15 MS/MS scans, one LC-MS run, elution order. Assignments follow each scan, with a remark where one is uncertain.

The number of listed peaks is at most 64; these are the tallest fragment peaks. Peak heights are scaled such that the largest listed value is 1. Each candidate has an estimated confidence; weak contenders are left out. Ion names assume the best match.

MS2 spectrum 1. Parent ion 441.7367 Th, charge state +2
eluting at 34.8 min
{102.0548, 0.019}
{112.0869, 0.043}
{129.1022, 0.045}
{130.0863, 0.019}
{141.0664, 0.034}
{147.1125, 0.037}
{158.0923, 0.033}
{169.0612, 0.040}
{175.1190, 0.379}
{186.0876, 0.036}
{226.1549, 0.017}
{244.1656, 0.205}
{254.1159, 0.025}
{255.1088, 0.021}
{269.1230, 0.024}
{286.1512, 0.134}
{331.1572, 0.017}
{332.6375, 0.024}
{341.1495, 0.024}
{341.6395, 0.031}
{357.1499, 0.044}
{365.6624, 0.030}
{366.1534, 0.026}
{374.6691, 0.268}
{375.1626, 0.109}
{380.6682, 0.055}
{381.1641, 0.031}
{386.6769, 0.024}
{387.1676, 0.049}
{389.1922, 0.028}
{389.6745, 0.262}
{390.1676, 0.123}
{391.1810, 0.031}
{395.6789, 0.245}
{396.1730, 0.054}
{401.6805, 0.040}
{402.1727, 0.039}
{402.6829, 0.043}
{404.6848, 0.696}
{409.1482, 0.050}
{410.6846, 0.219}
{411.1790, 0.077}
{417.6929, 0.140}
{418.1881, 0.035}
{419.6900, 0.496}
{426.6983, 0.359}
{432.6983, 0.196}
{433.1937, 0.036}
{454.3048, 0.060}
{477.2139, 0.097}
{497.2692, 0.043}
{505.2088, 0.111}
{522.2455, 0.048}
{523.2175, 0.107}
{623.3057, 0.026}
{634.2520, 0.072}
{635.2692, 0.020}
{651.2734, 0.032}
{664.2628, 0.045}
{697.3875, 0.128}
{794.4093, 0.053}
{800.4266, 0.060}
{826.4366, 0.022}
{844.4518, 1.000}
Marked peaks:
  147.1125 y1 +K
  244.1656 y2 +P
  454.3048 y4 +PL
  697.3875 y7 +GGE
  186.0876 b2 +AN
  129.1022 y1-H2O
  130.0863 y1-NH3
  226.1549 y2-H2O
  794.4093 y8-NH3
  169.0612 b2-NH3
  158.0923 a2
  102.0548 imm. E
Putative peptide: ANGGEPLPK, 70%

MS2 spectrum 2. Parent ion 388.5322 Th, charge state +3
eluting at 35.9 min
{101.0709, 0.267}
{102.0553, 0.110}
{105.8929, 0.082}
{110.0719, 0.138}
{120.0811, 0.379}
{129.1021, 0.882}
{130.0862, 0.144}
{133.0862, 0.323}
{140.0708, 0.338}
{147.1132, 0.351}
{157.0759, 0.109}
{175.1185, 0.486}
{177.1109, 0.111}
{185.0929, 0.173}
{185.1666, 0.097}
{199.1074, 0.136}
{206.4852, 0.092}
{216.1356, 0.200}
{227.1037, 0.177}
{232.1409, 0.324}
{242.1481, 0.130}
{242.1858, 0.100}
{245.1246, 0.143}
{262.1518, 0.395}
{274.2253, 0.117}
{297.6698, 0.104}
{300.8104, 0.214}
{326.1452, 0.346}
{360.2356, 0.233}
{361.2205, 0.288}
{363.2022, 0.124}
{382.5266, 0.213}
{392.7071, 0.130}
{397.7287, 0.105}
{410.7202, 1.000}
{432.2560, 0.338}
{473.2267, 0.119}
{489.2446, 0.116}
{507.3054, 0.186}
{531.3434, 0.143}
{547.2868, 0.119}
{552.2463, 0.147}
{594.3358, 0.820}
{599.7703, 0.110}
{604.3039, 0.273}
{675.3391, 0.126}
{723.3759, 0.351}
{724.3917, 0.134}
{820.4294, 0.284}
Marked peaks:
  175.1185 y1 +R
  232.1409 y2 +G
  360.2356 y3 +K
  507.3054 y4 +F
  594.3358 y5 +S
  297.6698 y5^2+
  723.3759 y6 +E
  820.4294 y7 +P
  410.7202 y7^2+
  326.1452 b3-H2O
  552.2463 b5-H2O
  101.0709 a1
  382.5266 precursor-H2O^3+
  199.1074 internal-PE-CO
  227.1037 internal-PE
  363.2022 internal-SFK
  102.0553 imm. E
  120.0811 imm. F
Putative peptide: QTNPESFKGR, 99%
Calculated monoisotopic mass: 1162.5731 Da; Precursor mass error: +1.4 ppm; Cleavages seen: 7 of 9; From protein: Mitochondrial GTP/GDP carrier protein 1 (GGC1, P38988); Stretches of unproven order: Q1-N3

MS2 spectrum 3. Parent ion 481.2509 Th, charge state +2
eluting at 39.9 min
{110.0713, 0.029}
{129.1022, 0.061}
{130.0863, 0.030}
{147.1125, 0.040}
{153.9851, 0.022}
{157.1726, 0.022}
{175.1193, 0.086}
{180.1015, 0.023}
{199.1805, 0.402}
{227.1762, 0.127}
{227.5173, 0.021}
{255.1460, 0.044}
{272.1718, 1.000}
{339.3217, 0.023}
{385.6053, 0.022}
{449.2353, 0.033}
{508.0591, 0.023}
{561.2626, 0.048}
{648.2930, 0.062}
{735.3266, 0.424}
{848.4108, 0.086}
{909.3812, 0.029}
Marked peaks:
  175.1193 y1 +R
  272.1718 y2 +P
  561.2626 y5 +SSD
  648.2930 y6 +S
  735.3266 y7 +S
  848.4108 y8 +L
  227.1762 b2 +LL
  255.1460 y2-NH3
  199.1805 a2
Putative peptide: LLSSSSDPR, 99%
Calculated monoisotopic mass: 960.4876 Da; Precursor mass error: -0.4 ppm; Cleavages seen: 6 of 8; From protein: Mitochondrial 2-methylisocitrate lyase ICL2 (ICL2, Q12031); Stretches of unproven order: S5-D7

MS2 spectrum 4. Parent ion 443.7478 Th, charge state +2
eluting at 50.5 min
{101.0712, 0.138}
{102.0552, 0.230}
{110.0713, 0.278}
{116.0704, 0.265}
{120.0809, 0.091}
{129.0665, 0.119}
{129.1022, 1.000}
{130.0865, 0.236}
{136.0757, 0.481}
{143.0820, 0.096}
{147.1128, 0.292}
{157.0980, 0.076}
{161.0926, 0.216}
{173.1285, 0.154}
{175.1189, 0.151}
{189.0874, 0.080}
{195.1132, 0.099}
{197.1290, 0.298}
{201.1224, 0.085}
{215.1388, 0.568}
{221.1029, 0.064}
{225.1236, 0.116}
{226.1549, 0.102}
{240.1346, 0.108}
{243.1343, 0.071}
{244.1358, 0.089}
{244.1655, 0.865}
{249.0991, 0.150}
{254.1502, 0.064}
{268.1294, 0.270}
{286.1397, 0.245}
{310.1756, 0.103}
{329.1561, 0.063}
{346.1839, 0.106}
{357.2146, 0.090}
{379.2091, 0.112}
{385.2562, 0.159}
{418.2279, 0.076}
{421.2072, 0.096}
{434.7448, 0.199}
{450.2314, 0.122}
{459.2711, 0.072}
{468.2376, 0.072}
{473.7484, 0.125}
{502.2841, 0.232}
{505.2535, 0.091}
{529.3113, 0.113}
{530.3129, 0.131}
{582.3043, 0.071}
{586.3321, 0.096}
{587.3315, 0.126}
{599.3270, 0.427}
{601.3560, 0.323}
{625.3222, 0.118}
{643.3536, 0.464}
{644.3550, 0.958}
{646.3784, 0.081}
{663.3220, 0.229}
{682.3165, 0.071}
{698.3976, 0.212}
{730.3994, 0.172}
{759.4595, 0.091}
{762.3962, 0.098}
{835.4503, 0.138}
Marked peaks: no ion series assigned
Putative peptide: no confident match

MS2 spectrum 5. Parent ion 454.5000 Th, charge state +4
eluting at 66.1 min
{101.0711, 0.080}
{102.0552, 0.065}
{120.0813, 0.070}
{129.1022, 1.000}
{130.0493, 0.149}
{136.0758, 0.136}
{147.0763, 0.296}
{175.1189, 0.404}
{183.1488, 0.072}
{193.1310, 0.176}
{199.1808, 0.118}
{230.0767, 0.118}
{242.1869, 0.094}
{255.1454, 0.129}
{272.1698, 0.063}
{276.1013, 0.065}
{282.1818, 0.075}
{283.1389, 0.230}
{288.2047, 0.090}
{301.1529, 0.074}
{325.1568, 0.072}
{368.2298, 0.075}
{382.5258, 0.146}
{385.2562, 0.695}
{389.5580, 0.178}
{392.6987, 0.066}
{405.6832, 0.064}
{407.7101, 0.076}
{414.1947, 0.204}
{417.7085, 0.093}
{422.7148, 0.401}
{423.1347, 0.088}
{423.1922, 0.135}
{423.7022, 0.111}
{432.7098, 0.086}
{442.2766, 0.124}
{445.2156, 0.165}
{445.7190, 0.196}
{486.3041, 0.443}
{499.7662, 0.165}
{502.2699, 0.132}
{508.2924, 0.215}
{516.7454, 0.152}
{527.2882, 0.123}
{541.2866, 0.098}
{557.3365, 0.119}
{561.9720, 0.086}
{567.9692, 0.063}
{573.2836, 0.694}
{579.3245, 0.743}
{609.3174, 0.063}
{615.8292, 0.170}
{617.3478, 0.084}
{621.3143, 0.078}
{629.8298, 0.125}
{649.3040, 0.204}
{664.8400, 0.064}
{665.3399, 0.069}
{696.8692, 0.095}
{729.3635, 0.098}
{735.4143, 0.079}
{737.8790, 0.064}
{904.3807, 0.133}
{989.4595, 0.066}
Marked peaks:
  175.1189 y1 +R
  288.2047 y2 +I
  385.2562 y3 +P
  193.1310 y3^2+
  486.3041 y4 +T
  557.3365 y5 +A
  609.3174 y10^2+
  737.8790 y12^2+ +QE
  567.9692 y14^3+ +KV
  242.1869 b2 +IK
  499.7662 b8^2+
  573.2836 b9^2+ +M(ox)
  382.5258 b9^3+
  629.8298 b10^2+ +I
  665.3399 b11^2+ +A
  368.2298 y3-NH3
  664.8400 y11-H2O^2+
  729.3635 y12-NH3^2+
  621.3143 b10-NH3^2+
  101.0711 imm. Q
  102.0552 imm. E
Putative peptide: IKVQEDREM(ox)IATPIR, 99%
Calculated monoisotopic mass: 1813.9720 Da; Precursor mass error: -0.6 ppm; Cleavages seen: 11 of 14; From protein: Isoform 2 of Alpha-ketoglutarate dehydrogenase subunit 4, mitochondrial (YMR31, P19955-2); Stretches of unproven order: Q4-E5, D6-E8

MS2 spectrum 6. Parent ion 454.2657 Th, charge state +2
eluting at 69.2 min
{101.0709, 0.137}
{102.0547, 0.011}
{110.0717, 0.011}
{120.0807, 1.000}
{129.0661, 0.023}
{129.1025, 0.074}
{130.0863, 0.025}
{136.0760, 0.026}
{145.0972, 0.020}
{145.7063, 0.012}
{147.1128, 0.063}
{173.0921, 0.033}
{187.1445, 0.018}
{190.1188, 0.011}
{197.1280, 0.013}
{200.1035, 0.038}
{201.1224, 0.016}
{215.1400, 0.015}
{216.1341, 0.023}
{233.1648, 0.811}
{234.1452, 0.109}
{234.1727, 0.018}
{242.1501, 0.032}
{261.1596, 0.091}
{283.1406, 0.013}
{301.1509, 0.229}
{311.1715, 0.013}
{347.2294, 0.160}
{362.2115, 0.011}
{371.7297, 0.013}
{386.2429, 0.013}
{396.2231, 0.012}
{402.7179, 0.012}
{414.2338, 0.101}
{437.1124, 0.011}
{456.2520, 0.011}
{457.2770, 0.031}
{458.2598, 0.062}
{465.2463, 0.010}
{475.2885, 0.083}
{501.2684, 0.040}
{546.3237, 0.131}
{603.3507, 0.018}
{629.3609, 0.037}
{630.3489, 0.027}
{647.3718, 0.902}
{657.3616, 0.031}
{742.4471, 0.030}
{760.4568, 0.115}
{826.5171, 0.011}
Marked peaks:
  147.1128 y1 +K
  234.1452 y2 +S
  347.2294 y3 +L
  475.2885 y4 +Q
  546.3237 y5 +A
  647.3718 y6 +T
  760.4568 y7 +I
  261.1596 b2 +FI
  362.2115 b3 +T
  129.1025 y1-H2O
  130.0863 y1-NH3
  216.1341 y2-H2O
  457.2770 y4-H2O
  458.2598 y4-NH3
  629.3609 y6-H2O
  630.3489 y6-NH3
  742.4471 y7-H2O
  371.7297 y7-H2O^2+
  657.3616 b6-NH3
  233.1648 a2
  145.0972 internal-TA-CO
  173.0921 internal-TA
  187.1445 internal-IT-CO
  197.1280 internal-IT-H2O
  200.1035 internal-AQ
  201.1224 internal-LS
  215.1400 internal-IT
  242.1501 internal-QL
  283.1406 internal-TAQ-H2O
  301.1509 internal-TAQ
  414.2338 internal-ITAQ
  101.0709 imm. Q
  120.0807 imm. F
Putative peptide: FITAQLSK, 99%
Calculated monoisotopic mass: 906.5175 Da; Precursor mass error: -0.7 ppm; Cleavages seen: 7 of 7; Stretches of unproven order: none

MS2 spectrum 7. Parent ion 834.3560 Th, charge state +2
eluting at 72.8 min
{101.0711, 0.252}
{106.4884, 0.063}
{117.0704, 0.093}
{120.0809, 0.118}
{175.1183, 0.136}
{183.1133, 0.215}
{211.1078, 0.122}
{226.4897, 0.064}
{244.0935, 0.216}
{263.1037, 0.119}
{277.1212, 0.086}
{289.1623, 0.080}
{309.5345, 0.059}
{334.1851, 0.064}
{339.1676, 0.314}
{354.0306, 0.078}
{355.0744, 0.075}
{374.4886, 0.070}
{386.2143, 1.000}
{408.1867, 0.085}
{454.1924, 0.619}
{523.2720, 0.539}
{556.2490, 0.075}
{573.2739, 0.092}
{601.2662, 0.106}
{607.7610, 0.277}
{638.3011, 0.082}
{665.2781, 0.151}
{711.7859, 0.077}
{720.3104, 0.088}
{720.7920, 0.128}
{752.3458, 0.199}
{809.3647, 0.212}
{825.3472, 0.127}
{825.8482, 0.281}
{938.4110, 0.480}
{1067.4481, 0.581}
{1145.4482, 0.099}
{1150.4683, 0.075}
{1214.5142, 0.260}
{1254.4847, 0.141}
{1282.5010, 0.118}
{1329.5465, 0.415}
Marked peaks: no ion series assigned
Putative peptide: none found

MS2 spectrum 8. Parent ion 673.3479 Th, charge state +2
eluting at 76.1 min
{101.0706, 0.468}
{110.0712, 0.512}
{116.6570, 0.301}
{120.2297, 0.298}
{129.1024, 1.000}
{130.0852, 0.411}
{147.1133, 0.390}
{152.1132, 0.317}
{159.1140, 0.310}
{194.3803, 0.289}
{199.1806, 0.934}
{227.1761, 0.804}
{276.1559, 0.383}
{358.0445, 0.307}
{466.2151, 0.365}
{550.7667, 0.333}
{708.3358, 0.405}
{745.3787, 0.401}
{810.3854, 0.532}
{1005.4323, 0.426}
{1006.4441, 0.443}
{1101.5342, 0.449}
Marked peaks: no ion series assigned
Putative peptide: no reliable match

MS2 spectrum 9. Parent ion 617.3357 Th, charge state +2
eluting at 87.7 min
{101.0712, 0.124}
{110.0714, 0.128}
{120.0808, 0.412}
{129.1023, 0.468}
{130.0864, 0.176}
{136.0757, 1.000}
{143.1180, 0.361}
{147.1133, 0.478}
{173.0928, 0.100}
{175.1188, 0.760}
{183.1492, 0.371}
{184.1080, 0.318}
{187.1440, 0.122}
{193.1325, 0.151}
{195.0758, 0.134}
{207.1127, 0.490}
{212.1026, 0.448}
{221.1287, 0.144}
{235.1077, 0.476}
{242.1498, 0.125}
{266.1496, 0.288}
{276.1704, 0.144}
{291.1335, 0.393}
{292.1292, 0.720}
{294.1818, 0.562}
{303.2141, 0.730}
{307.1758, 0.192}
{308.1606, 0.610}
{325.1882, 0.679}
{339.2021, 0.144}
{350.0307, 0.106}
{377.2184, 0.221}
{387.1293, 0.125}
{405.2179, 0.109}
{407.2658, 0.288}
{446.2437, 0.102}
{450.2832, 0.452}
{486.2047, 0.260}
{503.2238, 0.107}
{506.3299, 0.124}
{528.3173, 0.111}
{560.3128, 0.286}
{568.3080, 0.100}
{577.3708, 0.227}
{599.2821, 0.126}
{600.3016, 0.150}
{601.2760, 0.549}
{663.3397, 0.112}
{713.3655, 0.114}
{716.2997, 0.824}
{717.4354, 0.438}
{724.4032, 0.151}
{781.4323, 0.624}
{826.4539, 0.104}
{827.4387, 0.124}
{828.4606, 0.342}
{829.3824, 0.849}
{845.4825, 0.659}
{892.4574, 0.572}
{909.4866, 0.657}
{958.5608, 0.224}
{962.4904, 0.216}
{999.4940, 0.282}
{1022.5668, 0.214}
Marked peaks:
  147.1133 y1 +K
  294.1818 y2 +F
  407.2658 y3 +I
  506.3299 y4 +V
  577.3708 y5 +A
  724.4032 y6 +M(ox)
  781.4323 y7 +G
  909.4866 y8 +Q
  1022.5668 y9 +I
  560.3128 y10^2+ +P
  212.1026 b2 +NP
  325.1882 b3 +I
  129.1023 y1-H2O
  130.0864 y1-NH3
  276.1704 y2-H2O
  845.4825 y8-CH4SO
  892.4574 y8-NH3
  528.3173 y10-CH4SO^2+
  195.0758 b2-NH3
  307.1758 b3-H2O
  308.1606 b3-NH3
  184.1080 a2
  339.2021 internal-PIQ
  101.0712 imm. Q
  120.0808 imm. F
Putative peptide: NPIQGM(ox)AVIFK, 99%
Calculated monoisotopic mass: 1232.6587 Da; Precursor mass error: -1.5 ppm; Cleavages seen: 10 of 10; From protein: Mitochondrial oxaloacetate transport protein (OAC1, P32332); Stretches of unproven order: none

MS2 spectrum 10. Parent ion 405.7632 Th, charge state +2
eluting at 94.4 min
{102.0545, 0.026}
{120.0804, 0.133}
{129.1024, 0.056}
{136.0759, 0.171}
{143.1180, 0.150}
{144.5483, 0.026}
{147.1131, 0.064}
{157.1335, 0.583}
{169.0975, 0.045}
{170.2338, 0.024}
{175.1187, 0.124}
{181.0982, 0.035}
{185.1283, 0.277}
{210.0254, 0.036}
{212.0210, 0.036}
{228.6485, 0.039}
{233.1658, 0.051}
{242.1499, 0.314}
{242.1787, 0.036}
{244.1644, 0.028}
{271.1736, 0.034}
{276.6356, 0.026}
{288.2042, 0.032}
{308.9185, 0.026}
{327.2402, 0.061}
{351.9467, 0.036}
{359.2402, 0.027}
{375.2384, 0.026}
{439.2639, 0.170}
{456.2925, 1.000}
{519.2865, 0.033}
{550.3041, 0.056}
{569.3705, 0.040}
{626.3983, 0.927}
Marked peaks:
  175.1187 y1 +R
  288.2042 y2 +L
  359.2402 y3 +A
  456.2925 y4 +P
  228.6485 y4^2+
  569.3705 y5 +I
  626.3983 y6 +G
  185.1283 b2 +AL
  242.1499 b3 +G
  271.1736 y2-NH3
  439.2639 y4-NH3
  157.1335 a2
  169.0975 internal-PA
Putative peptide: ALGIPALR, 99%
Calculated monoisotopic mass: 809.5123 Da; Precursor mass error: -0.6 ppm; Cleavages seen: 6 of 7; From protein: Mitochondrial import inner membrane translocase subunit TIM54 (TIM54, P47045); Stretches of unproven order: A1-L2

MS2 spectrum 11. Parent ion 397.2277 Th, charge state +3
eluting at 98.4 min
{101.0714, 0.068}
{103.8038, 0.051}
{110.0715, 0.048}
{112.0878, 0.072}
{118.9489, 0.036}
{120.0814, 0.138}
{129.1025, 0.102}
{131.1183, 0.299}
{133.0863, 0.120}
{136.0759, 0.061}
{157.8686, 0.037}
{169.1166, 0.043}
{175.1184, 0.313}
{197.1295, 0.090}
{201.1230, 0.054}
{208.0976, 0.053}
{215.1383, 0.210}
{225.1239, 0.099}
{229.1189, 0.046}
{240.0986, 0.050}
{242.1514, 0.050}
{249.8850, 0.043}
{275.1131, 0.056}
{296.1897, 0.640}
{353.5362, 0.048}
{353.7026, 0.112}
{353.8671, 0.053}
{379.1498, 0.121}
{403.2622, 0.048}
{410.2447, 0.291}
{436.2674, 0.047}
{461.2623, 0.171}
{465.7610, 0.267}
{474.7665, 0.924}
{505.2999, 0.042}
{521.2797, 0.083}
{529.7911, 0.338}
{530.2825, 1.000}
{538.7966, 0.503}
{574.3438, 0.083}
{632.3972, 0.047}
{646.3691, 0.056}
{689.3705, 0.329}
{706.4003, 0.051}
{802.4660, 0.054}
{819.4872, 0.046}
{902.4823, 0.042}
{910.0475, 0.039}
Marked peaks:
  175.1184 y1 +R
  296.1897 y4^2+ +LFR
  706.4003 y5 +D
  353.7026 y5^2+
  819.4872 y6 +I
  410.2447 y6^2+
  474.7665 y7^2+ +E
  538.7966 y8^2+ +Q
  242.1514 b2 +LQ
  461.2623 y3-NH3
  574.3438 y4-NH3
  689.3705 y5-NH3
  465.7610 y7-H2O^2+
  529.7911 y8-H2O^2+
  530.2825 y8-NH3^2+
  225.1239 b2-NH3
  201.1230 internal-ID-CO
  229.1189 internal-ID
  101.0714 imm. Q
  112.0878 imm. R-NH3
  120.0814 imm. F
Putative peptide: LQEIDLFRR, 99%
Calculated monoisotopic mass: 1188.6615 Da; Precursor mass error: -0.2 ppm; Cleavages seen: 6 of 8; From protein: Altered inheritance of mitochondria protein 39, mitochondrial (AIM39, Q08223); Stretches of unproven order: L6-R8

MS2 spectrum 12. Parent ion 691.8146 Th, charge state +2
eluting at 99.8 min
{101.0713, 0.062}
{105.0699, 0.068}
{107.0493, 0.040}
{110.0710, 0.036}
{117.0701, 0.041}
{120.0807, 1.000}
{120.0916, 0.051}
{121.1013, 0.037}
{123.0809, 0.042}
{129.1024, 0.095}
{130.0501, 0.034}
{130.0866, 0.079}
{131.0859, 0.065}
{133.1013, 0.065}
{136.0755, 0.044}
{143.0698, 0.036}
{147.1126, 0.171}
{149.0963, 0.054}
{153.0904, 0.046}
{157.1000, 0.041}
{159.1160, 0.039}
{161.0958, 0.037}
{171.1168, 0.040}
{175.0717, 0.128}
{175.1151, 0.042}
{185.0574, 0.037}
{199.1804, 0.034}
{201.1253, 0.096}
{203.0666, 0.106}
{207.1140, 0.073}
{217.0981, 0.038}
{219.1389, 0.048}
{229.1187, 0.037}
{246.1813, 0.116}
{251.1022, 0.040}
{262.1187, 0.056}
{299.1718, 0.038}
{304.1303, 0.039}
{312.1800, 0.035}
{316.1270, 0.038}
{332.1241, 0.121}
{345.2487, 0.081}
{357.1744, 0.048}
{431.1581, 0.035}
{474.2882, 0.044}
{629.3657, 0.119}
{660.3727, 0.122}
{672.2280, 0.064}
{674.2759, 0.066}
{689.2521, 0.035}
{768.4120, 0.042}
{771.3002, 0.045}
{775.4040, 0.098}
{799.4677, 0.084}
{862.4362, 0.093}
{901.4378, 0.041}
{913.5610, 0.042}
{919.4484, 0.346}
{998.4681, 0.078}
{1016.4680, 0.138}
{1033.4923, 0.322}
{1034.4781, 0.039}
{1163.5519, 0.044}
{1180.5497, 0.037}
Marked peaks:
  147.1126 y1 +K
  246.1813 y2 +V
  345.2487 y3 +V
  474.2882 y4 +E
  660.3727 y5 +W
  775.4040 y6 +D
  862.4362 y7 +S
  919.4484 y8 +G
  1033.4923 y9 +N
  1180.5497 y10 +F
  203.0666 b2 +DS
  129.1024 y1-H2O
  130.0866 y1-NH3
  901.4378 y8-H2O
  1016.4680 y9-NH3
  1163.5519 y10-NH3
  185.0574 b2-H2O
  332.1241 b3-H2O
  175.0717 a2
  229.1187 internal-EV
  262.1187 internal-FN
  316.1270 internal-WE
  431.1581 internal-DWE
  120.0807 imm. F
Putative peptide: DSFNGSDWEVVK, 99%
Calculated monoisotopic mass: 1381.6150 Da; Precursor mass error: -0.3 ppm; Cleavages seen: 10 of 11; From protein: Small ribosomal subunit protein mS42 (RSM26, P47141); Stretches of unproven order: D1-S2

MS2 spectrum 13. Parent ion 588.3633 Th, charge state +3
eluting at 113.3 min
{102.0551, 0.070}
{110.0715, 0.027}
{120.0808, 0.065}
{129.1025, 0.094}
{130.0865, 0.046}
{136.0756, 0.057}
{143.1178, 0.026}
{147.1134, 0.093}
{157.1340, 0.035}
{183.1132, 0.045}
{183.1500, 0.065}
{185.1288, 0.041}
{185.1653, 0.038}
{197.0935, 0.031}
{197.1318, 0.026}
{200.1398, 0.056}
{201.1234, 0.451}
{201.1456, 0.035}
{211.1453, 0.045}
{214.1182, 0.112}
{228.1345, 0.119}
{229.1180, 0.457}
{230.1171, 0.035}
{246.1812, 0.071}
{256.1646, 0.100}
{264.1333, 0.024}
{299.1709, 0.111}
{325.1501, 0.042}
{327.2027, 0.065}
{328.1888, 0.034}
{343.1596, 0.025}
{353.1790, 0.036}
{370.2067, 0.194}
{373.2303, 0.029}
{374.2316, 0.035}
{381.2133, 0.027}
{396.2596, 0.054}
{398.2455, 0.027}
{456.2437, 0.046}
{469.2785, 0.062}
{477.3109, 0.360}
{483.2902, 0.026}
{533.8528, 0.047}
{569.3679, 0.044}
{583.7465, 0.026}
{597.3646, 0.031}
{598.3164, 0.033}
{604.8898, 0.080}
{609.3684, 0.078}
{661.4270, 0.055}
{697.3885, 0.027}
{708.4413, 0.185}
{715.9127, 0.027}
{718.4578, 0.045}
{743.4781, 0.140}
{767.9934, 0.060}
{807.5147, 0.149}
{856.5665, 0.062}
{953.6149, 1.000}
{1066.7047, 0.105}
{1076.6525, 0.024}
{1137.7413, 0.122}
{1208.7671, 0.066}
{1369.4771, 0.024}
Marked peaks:
  147.1134 y1 +K
  246.1812 y2 +V
  743.4781 y7
  856.5665 y8 +L
  953.6149 y9 +P
  477.3109 y9^2+
  1066.7047 y10 +I
  533.8528 y10^2+
  1137.7413 y11 +A
  569.3679 y11^2+
  1208.7671 y12 +A
  604.8898 y12^2+
  661.4270 y13^2+ +L
  718.4578 y14^2+ +N
  767.9934 y15^2+ +V
  229.1180 b2 +VE
  328.1888 b3 +V
  697.3885 b7
  129.1025 y1-H2O
  130.0865 y1-NH3
  201.1234 a2
  157.1340 internal-LA-CO
  183.1500 internal-IP-CO
  185.1288 internal-LA
  200.1398 internal-NL-CO
  211.1453 internal-IP
  214.1182 internal-VN
  228.1345 internal-NL
  256.1646 internal-LAA
  299.1709 internal-NLA
  325.1501 internal-EVN-H2O
  327.2027 internal-VNL
  343.1596 internal-EVN
  370.2067 internal-NLAA
  396.2596 internal-PLGK
  456.2437 internal-EVNL
  609.3684 internal-PLGKNV
  102.0551 imm. E
Putative peptide: VEVNLAAIPLGKNVVVK, 99%
Calculated monoisotopic mass: 1762.0717 Da; Precursor mass error: -2.0 ppm; Cleavages seen: 11 of 16; From protein: Cytochrome b-c1 complex subunit Rieske, mitochondrial (RIP1, P08067); Stretches of unproven order: V1-E2, G11-V15

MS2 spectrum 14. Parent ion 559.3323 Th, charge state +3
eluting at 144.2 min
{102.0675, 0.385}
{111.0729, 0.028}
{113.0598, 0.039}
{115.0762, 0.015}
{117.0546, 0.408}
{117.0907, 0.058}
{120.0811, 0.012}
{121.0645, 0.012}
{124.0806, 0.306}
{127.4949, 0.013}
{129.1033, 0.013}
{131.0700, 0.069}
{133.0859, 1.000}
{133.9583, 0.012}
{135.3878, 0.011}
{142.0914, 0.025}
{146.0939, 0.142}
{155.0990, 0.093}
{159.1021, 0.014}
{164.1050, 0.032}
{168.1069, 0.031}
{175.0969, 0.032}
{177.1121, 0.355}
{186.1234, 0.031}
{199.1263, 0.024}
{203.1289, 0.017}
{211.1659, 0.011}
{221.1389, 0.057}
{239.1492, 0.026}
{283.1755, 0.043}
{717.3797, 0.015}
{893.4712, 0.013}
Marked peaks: no ion series assigned
Putative peptide: no reliable match

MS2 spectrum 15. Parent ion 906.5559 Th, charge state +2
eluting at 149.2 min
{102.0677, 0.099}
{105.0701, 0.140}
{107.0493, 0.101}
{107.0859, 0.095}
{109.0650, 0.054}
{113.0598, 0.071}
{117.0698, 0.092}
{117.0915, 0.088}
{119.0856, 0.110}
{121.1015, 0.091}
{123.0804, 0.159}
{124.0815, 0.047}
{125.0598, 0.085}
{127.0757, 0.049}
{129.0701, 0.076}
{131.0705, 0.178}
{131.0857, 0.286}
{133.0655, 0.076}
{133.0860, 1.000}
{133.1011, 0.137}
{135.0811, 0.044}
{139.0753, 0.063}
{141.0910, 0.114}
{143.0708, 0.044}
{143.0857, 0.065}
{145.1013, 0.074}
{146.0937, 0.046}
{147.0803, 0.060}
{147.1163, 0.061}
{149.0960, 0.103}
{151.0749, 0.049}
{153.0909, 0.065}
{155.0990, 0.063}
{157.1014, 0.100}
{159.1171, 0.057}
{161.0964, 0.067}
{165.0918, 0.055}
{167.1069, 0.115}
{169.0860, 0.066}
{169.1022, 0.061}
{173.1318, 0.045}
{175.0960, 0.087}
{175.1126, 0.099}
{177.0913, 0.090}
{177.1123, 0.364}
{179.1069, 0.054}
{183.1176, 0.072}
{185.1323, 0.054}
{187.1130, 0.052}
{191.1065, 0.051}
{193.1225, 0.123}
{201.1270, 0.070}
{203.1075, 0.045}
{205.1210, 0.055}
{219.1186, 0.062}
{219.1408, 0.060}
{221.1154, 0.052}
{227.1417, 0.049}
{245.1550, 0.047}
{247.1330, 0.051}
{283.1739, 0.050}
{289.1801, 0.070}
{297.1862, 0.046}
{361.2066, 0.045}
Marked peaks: no ion series assigned
Putative peptide: unidentified

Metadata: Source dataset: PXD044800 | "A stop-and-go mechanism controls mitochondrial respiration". The sample derives from Saccharomyces cerevisiae. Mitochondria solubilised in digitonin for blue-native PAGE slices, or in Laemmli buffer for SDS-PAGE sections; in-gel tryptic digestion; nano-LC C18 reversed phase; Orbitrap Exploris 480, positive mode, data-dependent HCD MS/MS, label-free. Recorded for this sample: material: mitochondria. Protein digestion was performed with trypsin. These spectra were measured on Orbitrap Exploris 480.